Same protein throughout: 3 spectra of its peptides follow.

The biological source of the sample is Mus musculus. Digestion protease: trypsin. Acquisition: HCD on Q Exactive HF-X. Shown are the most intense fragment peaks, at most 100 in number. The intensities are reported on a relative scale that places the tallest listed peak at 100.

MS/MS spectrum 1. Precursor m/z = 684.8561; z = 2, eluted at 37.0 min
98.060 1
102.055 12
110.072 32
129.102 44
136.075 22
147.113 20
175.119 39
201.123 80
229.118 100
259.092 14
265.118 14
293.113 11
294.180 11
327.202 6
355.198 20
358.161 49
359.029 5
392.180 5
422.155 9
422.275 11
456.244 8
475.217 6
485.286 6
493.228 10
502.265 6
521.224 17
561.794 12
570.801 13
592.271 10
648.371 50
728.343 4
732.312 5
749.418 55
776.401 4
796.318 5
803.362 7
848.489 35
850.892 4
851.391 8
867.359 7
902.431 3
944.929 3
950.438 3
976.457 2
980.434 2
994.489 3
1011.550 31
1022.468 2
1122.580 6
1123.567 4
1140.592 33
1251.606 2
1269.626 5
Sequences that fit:
#1 VEEYVTPEKFK [99%]
What each peak is:
102.055	immonium E
129.102	y1-H2O
136.075	immonium Y
147.113	y1
201.123	a2
229.118	b2
259.092	int. EE
265.118	int. EY-CO
293.113	int. EY
294.180	y2
355.198	int. PEK
358.161	b3
392.180	int. EYV
422.155	int. EEY
422.275	y3
456.244	int. TPEK
493.228	a4
502.265	int. PEKF
521.224	b4
561.794	y9-H2O++
570.801	y9++
648.371	y5
749.418	y6
848.489	y7
1011.550	y8
1122.580	y9-H2O
1123.567	y9-NH3
1140.592	y9
1269.626	y10

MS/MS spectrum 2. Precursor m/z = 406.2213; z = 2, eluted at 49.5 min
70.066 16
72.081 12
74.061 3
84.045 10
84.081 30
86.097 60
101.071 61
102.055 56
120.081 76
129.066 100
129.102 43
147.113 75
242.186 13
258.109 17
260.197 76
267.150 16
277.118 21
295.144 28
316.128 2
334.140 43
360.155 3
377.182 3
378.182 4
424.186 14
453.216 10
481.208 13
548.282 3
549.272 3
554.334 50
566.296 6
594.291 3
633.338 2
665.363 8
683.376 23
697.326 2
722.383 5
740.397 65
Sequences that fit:
#1 AGEFFLK [99%]
What each peak is:
84.045	immonium E-H2O
84.081	immonium K-NH3
86.097	immonium L/I
101.071	a2
102.055	immonium E
120.081	immonium F
129.066	b2
129.102	y1-H2O
147.113	y1
242.186	y2-H2O
258.109	b3
260.197	y2
267.150	int. FF-CO
277.118	int. EF
295.144	int. FF
316.128	int. GEF-H2O
334.140	int. GEF
424.186	int. EFF
481.208	int. GEFF
554.334	y4
665.363	y5-H2O
683.376	y5
722.383	y6-H2O
740.397	y6

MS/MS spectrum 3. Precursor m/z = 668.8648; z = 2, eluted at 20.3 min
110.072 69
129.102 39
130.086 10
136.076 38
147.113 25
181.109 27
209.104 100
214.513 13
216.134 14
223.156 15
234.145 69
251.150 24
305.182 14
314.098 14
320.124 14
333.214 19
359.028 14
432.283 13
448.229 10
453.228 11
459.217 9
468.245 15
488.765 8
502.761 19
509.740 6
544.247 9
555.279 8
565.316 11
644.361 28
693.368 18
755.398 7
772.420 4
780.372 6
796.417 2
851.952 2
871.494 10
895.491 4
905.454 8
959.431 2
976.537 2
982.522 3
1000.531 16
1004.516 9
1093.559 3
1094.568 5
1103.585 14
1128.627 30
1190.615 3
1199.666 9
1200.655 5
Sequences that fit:
#1 HAKEVQPDVVSK [99%]
What each peak is:
110.072	immonium H
129.102	y1-H2O
130.086	y1-NH3
147.113	y1
181.109	a2
209.104	b2
216.134	y2-H2O
234.145	y2
333.214	y3
432.283	y4
448.229	b4-H2O
453.228	b8++
502.761	b9++
644.361	y6
693.368	b6
755.398	y7-NH3
772.420	y7
871.494	y8
905.454	b8
982.522	y9-H2O
1000.531	y9
1004.516	b9
1103.585	b10
1128.627	y10
1190.615	b11
1199.666	y11

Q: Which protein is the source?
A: Lipoyl synthase, mitochondrial (Lias, Q99M04).

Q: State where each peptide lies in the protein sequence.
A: HAKEVQPDVVSK (263-274), VEEYVTPEKFK (318-328), AGEFFLK (354-360).

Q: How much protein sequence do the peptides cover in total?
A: They account for 30 of the protein's 373 residues (8%).